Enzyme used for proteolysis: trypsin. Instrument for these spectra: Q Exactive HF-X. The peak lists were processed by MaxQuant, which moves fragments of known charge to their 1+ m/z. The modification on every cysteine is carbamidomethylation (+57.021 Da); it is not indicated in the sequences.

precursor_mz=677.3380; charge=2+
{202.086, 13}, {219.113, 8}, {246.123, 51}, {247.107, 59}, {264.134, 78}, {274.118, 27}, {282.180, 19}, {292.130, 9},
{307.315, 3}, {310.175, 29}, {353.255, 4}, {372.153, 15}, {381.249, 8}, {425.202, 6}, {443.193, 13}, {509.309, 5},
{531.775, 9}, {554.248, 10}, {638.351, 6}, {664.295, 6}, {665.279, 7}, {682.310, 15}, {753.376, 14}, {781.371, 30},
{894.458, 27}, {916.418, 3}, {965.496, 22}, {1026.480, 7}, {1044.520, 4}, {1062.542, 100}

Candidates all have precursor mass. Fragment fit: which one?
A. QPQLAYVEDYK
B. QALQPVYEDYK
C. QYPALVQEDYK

C, that is, QYPALVQEDYK. Matched b and y ions: 4 for A, 4 for B and 11 for C.

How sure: very high
Ions assigned: 310.175 y2 | 425.202 y3 | 554.248 y4 | 682.310 y5 | 781.371 y6 | 894.458 y7 | 965.496 y8 | 1062.542 y9 | 531.775 y9++ | 292.130 b2 | 1044.520 b9 | 664.295 y5-H2O | 665.279 y5-NH3 | 274.118 b2-H2O | 372.153 b3-NH3 | 443.193 b4-NH3 | 1026.480 b9-H2O | 264.134 a2 | 282.180 internal-PAL | 381.249 internal-PALV | 509.309 internal-PALVQ | 638.351 internal-PALVQE